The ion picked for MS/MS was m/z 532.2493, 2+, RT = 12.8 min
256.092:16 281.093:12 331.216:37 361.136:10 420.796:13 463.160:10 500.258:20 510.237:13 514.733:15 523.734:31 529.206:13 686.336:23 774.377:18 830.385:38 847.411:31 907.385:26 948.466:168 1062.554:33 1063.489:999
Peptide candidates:
- DTGSWADRR 99%
Calculated monoisotopic mass: 1062.4843 Da; Precursor mass error: -0.2 ppm; Share of listed intensity explained: 91%; Backbone bonds with an ion: 4 of 8; Organism: Caulobacter vibrioides; Measured neutral mass: 1062.484 Da
What each peak is: 256.092 b3-H2O, 331.216 y2, 361.136 b4, 500.258 y4-NH3, 523.734 parent-NH3^2+, 529.206 b5-H2O, 686.336 y5-NH3, 830.385 y7-NH3, 847.411 y7, 948.466 y8, 1063.489 parent

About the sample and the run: The sample material stems from Caulobacter vibrioides NA1000. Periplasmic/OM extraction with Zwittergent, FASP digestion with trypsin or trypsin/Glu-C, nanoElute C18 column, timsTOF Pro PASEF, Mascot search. Recorded for this sample: strain: NA1000; medium: PYE. The enzyme used for digestion was trypsin. Source instrument: timsTOF Pro.